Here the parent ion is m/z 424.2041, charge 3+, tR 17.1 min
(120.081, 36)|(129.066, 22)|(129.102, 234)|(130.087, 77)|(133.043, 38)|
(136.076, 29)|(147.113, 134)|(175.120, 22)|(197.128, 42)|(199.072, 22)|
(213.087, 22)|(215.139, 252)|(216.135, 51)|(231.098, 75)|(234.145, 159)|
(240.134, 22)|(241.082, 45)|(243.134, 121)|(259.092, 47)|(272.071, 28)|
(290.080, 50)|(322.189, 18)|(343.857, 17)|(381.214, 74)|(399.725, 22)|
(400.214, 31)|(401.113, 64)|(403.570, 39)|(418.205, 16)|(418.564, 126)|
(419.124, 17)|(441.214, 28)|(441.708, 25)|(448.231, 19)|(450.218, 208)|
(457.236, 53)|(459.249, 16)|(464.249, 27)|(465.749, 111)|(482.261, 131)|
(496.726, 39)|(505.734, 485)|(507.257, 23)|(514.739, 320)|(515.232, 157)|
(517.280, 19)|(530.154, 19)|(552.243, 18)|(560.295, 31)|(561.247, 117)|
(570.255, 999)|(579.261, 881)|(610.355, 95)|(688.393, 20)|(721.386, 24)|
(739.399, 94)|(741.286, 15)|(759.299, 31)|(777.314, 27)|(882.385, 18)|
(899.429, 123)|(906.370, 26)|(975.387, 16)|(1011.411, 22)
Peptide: IEEC[Carbamidomethyl]EKTFSK
Certainty: 99%
Modifications: carbamidomethylation on C4
Theoretical neutral mass: 1269.5911 Da
Precursor mass error: -0.5 ppm
Matched intensity: 80%
Measured neutral mass: 1269.590 Da
Order not shown by the fragments: none
Marked peaks: {"y1": 147.113, "y2": 234.145, "y3": 381.214, "y4": 482.261, "y5": 610.355, "y6": 739.399, "y7": 899.429, "y7 2+": 450.218, "y8 2+": 514.739, "y9 2+": 579.261, "b2": 243.134, "y1-H2O": 129.102, "y1-NH3": 130.087, "y2-H2O": 216.135, "y4-H2O": 464.249, "y6-H2O": 721.386, "y7-H2O 2+": 441.214, "y7-NH3 2+": 441.708, "y8-H2O 2+": 505.734, "y9-H2O 2+": 570.255, "a2": 215.139, "p-H2O 3+": 418.205, "int(EE-CO)": 231.098, "int(EE-H2O)": 241.082, "int(EE)": 259.092, "int(EC[Carbamidomethyl]-H2O)": 272.071, "int(EC[Carbamidomethyl])": 290.080, "int(EEC[Carbamidomethyl]-H2O)": 401.113, "int(EEC[Carbamidomethyl])": 419.124, "Imm-F": 120.081, "Imm-C(cam)": 133.043}

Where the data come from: Experimental condition: run type: standard. Spectra were acquired by HCD fragmentation. The sample consists of synthetic peptides.